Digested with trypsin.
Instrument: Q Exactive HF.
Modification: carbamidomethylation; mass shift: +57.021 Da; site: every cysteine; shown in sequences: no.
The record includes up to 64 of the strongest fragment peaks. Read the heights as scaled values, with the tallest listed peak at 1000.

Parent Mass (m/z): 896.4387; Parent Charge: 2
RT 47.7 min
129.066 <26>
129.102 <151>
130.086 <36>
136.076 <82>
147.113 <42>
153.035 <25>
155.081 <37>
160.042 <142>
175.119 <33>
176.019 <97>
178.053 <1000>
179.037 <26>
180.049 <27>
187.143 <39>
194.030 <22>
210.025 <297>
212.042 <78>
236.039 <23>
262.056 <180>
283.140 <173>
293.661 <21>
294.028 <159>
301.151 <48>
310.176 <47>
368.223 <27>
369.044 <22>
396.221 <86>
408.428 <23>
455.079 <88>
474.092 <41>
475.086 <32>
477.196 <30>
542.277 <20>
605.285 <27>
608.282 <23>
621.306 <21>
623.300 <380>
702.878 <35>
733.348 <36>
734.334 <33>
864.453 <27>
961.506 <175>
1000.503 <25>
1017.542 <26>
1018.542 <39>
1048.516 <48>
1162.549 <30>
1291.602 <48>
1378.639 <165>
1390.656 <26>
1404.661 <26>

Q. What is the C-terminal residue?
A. Lysine (K).

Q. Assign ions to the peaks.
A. 147.113 = y1 +K; 310.176 = y2 +Y; 623.300 = y5 +PTD; 864.453 = y7 +IQ; 961.506 = y8 +P; 1048.516 = y9 +S; 1291.602 = y11 +EN; 1378.639 = y12 +S; 129.066 = b2 +AG; 301.151 = b4 +AT; 129.102 = y1-H2O; 130.086 = y1-NH3; 605.285 = y5-H2O; 733.348 = y6-H2O; 734.334 = y6-NH3; 283.140 = b4-H2O; 396.221 = b5-H2O; 477.196 = int(PTDY); 136.076 = Imm-Y

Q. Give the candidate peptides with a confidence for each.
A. AGATISENSPIQPTDYK - confident, 99%

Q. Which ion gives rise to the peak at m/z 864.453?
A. What appears at m/z 864.453 is y7, namely the last 7 residues (IQPTDYK), charge 1+.

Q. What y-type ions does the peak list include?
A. y1, y2, y5, y7, y8, y9, y11 and y12.

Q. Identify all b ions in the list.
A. b2 and b4.

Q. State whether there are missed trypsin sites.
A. None.